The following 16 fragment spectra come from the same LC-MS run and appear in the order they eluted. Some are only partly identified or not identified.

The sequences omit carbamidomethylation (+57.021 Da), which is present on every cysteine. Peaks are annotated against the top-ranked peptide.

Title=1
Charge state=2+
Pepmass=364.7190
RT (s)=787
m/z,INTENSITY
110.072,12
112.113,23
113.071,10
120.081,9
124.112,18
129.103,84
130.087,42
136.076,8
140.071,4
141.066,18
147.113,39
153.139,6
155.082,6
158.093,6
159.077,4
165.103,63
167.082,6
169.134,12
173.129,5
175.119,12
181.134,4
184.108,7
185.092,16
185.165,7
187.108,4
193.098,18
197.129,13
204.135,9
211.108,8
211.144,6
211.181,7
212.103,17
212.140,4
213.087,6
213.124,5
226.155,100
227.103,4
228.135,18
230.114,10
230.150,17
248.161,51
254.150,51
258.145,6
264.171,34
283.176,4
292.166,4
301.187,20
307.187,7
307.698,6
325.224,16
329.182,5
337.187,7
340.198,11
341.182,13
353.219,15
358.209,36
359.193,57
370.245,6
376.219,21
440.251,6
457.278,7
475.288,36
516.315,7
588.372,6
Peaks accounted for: none
Likeliest peptide: none found

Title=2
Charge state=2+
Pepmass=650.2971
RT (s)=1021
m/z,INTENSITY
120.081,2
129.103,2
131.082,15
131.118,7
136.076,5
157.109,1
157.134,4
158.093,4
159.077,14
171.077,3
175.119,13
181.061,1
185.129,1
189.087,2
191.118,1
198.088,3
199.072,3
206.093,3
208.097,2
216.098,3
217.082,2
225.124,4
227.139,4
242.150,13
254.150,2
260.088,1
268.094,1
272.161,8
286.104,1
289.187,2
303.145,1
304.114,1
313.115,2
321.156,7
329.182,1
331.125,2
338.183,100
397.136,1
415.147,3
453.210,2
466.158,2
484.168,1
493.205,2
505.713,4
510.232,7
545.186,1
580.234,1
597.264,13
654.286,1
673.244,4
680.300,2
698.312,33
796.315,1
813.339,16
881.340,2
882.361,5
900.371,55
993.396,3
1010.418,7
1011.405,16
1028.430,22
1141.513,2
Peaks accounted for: none
Likeliest peptide: no reliable match

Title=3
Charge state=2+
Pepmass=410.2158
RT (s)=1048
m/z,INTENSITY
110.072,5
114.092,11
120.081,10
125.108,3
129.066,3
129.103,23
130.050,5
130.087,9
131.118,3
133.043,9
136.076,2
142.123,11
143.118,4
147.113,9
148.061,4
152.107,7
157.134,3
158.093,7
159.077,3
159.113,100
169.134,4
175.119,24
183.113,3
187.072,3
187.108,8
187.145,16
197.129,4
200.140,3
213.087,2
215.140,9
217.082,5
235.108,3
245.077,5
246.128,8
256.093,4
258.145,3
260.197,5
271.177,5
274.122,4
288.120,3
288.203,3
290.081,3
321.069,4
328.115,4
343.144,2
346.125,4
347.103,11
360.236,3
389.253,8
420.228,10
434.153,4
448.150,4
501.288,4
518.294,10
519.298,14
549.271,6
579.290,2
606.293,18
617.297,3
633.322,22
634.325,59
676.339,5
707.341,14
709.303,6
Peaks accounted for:
ion	m/z
y1+	175.12
y2+	288.20
y3+	389.25
y4+	518.29
y5+	633.32
b2+	187.11
y1-NH3+	158.09
y2-NH3+	271.18
a2+	159.11
int(DET-H2O)	328.12
int(DET)	346.13
Likeliest peptide: SVDETLR
Match probability: 80%
Runners-up: n/a

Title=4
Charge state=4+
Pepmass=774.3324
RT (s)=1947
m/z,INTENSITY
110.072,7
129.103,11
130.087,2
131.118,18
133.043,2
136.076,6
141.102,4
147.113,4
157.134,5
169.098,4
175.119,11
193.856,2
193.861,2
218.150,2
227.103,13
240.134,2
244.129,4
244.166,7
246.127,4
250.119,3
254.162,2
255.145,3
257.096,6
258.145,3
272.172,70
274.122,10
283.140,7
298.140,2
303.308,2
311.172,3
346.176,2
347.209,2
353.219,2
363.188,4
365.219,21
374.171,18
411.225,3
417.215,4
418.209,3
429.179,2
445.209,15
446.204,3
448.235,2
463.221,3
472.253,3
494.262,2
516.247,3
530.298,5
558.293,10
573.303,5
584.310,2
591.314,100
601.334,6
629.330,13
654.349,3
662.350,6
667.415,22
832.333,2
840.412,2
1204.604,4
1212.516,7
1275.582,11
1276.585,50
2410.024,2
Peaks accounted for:
ion	m/z
y1+	147.11
y3+	363.19
y5+	654.35
y7+	840.41
y10+	1212.52
b2+	274.12
y1-H2O+	129.10
y1-NH3+	130.09
y2-H2O+	258.15
a2+	246.13
immonium H	110.07
immonium C(cam)	133.04
immonium Y	136.08
Likeliest peptide: LCPANYYSNKGETSCHPCDADKYSEK
Match probability: 60%
Runners-up: n/a

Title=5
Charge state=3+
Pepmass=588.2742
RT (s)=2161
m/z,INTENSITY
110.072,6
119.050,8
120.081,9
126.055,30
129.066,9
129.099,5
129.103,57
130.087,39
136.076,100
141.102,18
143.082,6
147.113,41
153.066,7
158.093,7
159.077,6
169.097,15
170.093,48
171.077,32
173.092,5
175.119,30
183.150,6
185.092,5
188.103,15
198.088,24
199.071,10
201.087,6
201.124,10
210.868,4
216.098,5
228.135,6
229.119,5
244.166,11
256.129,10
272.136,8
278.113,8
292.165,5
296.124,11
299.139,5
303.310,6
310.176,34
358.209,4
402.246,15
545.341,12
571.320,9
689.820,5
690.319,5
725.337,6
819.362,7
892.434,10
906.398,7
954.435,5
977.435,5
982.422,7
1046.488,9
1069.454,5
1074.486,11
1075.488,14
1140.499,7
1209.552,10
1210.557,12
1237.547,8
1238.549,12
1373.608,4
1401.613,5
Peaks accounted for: none
Likeliest peptide: none found

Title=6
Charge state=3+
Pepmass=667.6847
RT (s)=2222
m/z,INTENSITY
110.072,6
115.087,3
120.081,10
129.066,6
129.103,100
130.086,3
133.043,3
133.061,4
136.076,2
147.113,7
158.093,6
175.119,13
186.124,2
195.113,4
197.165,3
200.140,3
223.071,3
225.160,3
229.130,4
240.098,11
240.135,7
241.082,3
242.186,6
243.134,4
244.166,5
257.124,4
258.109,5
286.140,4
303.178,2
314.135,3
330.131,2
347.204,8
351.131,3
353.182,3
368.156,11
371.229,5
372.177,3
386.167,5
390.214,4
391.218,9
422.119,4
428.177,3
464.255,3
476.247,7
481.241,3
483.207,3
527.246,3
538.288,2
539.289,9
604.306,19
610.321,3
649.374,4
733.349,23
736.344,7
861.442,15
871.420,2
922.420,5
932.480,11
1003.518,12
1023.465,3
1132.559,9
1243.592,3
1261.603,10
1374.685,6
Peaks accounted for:
ion	m/z
y1+	175.12
y3+	347.20
y4+	476.25
y5+	604.31
y6+	733.35
y7+	861.44
y8+	932.48
y9+	1003.52
y10+	1132.56
y11+	1261.60
y12+	1374.69
b2+	242.19
b3+	371.23
y1-NH3+	158.09
y11-H2O+	1243.59
y15-H2O++	871.42
b2-NH3+	225.16
b5-NH3+	610.32
int(EEA)	330.13
int(EQQ-H2O)	368.16
int(LEE)	372.18
int(EQQ)	386.17
Likeliest peptide: LKEQQLEEAAKEQEATR
Match probability: 98%
Runners-up: n/a
Elemental formula: C83H141N25O32; Theoretical neutral mass: 2000.0174 Da; Precursor mass error: +7.4 ppm; Explained intensity: 40%; Backbone bonds with an ion: 13 of 16

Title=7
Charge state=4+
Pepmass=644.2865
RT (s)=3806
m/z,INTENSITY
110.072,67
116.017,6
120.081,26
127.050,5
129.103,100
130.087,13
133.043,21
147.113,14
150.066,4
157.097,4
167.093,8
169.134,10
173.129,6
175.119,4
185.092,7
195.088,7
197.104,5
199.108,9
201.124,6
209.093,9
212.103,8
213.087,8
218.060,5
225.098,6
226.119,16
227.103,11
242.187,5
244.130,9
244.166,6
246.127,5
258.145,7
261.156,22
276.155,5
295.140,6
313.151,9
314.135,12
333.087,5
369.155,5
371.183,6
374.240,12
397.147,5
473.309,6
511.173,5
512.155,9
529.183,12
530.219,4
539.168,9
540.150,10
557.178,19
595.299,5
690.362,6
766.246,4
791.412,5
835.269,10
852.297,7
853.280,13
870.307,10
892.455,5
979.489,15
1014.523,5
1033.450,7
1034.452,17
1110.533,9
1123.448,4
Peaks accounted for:
ion	m/z
y1+	147.11
y2+	261.16
y3+	374.24
y4+	473.31
y6+	690.36
y7+	791.41
y8+	892.46
y9+	979.49
y10+	1110.53
b2+	218.06
b3+	333.09
b5+	557.18
b8+	870.31
b11+	1123.45
y1-H2O+	129.10
y1-NH3+	130.09
y2-NH3+	244.13
b5-H2O+	539.17
b8-H2O+	852.30
a1+	133.04
a5+	529.18
int(VG)	157.10
int(GH-CO)	167.09
int(SP)	185.09
int(GH)	195.09
int(SH-CO)	197.10
int(PE-CO)	199.11
int(PE-H2O)	209.09
int(SH)	225.10
int(PE)	227.10
int(PES)	314.14
int(GDSH)	397.15
int(PVGFGH)	595.30
immonium H	110.07
immonium F	120.08
Likeliest peptide: CGDSHPESPVGFGHMSTTGCVLNK
Match probability: 99%
Runners-up: n/a
Elemental formula: C106H164N32O37S3; Theoretical neutral mass: 2573.1097 Da; Precursor mass error: +2.8 ppm; Explained intensity: 70%; Backbone bonds with an ion: 14 of 23

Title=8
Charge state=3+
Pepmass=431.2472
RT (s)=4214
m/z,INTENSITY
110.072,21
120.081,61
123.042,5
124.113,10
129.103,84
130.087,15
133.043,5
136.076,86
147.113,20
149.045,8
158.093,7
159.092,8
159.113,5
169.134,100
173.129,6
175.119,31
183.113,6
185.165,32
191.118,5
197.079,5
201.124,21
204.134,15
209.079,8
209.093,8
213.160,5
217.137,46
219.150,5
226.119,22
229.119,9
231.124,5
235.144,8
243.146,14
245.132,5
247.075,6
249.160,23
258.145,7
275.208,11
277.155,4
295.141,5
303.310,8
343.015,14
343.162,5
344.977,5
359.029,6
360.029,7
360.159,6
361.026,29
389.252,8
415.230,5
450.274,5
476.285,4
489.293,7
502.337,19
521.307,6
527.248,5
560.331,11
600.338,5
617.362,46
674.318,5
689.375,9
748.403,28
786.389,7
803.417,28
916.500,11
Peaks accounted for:
ion	m/z
y1+	175.12
y3+	489.29
y4+	560.33
y5+	689.38
y7+	916.50
b2+	213.16
y1-NH3+	158.09
a2+	185.17
immonium Y	136.08
immonium W	159.09
Likeliest peptide: LVYLNEAWKR
Match probability: 90%
Runners-up: n/a
Elemental formula: C61H94N16O15; Theoretical neutral mass: 1290.7085 Da; Precursor mass error: +8.7 ppm; Explained intensity: 20%; Backbone bonds with an ion: 6 of 9

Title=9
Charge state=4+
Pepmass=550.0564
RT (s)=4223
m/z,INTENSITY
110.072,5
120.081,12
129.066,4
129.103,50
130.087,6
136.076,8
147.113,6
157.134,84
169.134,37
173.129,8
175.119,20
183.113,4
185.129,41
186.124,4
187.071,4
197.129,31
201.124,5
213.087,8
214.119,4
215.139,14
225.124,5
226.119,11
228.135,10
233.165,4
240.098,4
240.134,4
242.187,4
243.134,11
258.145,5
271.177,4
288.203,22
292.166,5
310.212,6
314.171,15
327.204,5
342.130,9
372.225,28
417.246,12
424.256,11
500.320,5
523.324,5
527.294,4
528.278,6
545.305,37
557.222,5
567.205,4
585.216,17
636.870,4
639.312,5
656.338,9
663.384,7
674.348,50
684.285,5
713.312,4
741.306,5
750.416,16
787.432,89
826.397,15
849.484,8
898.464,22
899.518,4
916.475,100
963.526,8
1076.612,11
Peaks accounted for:
ion	m/z
y1+	147.11
y3+	372.23
y4+	500.32
y5+	663.38
y6+	750.42
y7+	849.48
y8+	963.53
y9+	1076.61
y11++	636.87
b2+	242.19
b8+	826.40
y1-H2O+	129.10
y1-NH3+	130.09
y2-NH3+	258.15
immonium Y	136.08
Likeliest peptide: LKPDEGGEVPVLNVSYKPQK
Match probability: 90%
Runners-up: n/a
Elemental formula: C99H161N25O31; Theoretical neutral mass: 2196.1790 Da; Precursor mass error: +7.9 ppm; Explained intensity: 19%; Backbone bonds with an ion: 11 of 19

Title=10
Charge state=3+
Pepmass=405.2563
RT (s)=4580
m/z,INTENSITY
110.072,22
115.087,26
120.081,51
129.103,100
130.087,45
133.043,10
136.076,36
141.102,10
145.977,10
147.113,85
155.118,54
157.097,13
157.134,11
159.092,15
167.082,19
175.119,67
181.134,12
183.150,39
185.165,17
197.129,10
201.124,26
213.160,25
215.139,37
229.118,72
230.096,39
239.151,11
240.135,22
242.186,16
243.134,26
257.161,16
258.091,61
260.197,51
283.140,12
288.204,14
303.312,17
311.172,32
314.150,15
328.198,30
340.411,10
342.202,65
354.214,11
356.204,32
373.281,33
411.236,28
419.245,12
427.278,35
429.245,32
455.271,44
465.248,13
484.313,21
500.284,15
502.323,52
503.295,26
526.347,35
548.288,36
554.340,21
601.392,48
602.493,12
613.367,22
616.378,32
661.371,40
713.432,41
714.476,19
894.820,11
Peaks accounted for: none
Likeliest peptide: unidentified

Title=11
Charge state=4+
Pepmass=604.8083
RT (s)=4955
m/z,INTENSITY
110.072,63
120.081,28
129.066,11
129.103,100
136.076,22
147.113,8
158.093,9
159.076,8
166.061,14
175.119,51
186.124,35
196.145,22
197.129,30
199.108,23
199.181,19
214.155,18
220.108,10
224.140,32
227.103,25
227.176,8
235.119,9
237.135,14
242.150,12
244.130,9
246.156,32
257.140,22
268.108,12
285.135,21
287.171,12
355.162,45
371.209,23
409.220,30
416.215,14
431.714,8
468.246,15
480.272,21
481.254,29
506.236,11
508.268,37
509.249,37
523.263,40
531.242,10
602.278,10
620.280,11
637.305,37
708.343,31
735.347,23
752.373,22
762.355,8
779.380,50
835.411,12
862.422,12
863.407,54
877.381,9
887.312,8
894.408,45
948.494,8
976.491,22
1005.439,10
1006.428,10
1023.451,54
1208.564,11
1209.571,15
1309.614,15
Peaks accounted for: none
Likeliest peptide: no confident match

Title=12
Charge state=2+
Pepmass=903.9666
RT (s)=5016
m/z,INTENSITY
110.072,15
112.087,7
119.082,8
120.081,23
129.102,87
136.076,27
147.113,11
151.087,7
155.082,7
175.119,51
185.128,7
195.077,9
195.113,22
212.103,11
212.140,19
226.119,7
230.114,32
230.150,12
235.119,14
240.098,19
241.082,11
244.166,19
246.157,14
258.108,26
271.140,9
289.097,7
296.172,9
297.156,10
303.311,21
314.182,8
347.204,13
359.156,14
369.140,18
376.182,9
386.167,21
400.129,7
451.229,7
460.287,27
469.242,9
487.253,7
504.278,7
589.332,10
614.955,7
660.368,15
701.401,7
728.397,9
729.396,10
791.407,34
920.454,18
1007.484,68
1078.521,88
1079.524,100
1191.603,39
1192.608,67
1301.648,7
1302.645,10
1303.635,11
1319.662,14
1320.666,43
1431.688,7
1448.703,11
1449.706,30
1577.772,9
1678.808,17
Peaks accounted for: none
Likeliest peptide: no reliable match

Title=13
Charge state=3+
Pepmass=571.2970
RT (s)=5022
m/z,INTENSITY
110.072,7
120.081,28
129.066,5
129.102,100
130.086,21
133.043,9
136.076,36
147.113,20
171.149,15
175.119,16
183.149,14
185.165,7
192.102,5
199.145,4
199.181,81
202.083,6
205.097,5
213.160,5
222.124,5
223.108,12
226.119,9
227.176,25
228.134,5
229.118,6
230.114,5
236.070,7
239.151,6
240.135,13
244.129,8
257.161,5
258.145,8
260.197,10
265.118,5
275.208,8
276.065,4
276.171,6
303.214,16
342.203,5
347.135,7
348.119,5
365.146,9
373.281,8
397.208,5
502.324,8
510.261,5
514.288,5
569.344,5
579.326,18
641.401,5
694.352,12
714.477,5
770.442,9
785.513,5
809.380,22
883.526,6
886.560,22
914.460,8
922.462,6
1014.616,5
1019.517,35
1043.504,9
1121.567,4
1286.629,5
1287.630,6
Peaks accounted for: none
Likeliest peptide: no peptide assigned

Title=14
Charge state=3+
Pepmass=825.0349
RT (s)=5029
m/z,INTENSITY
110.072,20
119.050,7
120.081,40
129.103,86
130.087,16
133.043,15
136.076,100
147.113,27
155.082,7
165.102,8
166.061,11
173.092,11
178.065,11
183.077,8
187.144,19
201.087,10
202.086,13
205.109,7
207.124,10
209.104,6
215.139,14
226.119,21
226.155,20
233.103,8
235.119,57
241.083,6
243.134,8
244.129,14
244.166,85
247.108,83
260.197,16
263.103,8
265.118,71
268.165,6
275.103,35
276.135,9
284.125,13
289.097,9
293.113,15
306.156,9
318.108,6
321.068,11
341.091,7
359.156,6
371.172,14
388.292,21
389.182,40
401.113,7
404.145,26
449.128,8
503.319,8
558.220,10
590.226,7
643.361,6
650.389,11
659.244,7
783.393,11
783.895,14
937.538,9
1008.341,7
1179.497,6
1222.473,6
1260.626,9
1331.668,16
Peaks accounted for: none
Likeliest peptide: unidentified

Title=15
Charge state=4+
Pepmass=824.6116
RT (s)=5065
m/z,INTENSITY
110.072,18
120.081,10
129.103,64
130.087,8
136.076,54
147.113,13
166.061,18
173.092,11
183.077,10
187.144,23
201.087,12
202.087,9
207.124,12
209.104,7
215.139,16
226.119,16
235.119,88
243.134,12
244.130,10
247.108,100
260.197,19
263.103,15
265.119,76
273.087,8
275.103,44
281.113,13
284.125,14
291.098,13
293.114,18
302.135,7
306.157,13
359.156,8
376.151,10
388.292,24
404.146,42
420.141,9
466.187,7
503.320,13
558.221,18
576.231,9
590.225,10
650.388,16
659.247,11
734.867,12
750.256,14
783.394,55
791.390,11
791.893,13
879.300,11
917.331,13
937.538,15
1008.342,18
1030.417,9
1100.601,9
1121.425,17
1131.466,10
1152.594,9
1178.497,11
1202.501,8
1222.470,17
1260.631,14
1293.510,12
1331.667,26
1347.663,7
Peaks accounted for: none
Likeliest peptide: no reliable match

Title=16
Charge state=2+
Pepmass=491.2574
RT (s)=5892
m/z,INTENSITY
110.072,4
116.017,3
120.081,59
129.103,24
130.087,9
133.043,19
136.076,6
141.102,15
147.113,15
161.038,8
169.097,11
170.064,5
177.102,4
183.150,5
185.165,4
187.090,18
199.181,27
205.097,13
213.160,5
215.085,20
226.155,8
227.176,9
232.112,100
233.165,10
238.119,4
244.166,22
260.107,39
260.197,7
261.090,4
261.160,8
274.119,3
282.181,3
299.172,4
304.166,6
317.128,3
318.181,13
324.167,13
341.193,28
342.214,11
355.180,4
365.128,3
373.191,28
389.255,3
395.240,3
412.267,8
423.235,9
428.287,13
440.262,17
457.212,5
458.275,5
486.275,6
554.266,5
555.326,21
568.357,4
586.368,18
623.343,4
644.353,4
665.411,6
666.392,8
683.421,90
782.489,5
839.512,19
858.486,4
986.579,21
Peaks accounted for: none
Likeliest peptide: no confident match
Seems to contain ions of: CVLIFGVPSRVPK (3+, m/z 491.29): y1+ 147.11, y2+ 244.17, b2+ 260.11, b3+ 373.19, b4+ 486.28, y5+ 586.37, y6+ 683.42, y7+ 782.49, y8+ 839.51, y9+ 986.58

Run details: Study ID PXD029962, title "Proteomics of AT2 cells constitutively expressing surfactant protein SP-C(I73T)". Organism of origin: Mus musculus. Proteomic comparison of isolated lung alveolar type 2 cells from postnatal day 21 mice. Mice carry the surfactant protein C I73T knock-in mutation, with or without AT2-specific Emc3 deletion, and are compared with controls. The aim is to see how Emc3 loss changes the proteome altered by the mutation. Proteolysis: trypsin. MS instrument: Q Exactive HF | fragmentation: HCD.